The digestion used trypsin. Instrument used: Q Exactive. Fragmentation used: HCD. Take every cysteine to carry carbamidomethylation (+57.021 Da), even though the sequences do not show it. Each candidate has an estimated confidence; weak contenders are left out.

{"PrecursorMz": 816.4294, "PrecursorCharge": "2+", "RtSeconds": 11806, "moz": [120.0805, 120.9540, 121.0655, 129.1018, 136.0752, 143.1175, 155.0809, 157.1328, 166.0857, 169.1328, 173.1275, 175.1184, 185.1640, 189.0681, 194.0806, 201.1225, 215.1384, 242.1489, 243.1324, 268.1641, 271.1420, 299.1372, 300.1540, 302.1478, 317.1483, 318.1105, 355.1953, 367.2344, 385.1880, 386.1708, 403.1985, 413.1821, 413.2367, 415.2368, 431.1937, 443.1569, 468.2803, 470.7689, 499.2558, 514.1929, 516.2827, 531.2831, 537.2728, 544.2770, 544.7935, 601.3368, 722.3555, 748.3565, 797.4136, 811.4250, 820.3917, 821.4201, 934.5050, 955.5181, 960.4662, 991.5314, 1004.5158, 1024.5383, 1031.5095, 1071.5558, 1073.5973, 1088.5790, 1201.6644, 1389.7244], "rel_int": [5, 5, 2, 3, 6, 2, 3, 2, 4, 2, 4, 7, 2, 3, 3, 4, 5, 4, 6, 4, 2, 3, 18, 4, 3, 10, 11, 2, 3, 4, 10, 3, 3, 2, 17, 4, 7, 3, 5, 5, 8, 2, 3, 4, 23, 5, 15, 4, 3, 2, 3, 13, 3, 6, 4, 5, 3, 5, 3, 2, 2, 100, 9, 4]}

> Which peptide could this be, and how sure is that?
- LEGMLPGLVGQSFAGR (99%)

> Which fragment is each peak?
imm. F at 120.0805, PG internal at 155.0809, y1 at 175.1184, GM internal at 189.0681, a2 at 215.1384, b2 at 243.1324, LPG internal at 268.1641, b3 at 300.1540, EGM internal at 318.1105, PGLV internal at 367.2344, a4 at 403.1985, b4-H2O at 413.1821, b4 at 431.1937, a5 at 516.2827, y5 at 537.2728, b5 at 544.2770, y11²⁺ at 544.7935, y12²⁺ at 601.3368, y7 at 722.3555, y8 at 821.4201, y9 at 934.5050, y10 at 991.5314, y11-NH3 at 1071.5558, y11 at 1088.5790, y12 at 1201.6644, y14 at 1389.7244

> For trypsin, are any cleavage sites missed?
Zero.

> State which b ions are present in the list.
b2, b3, b4 and b5.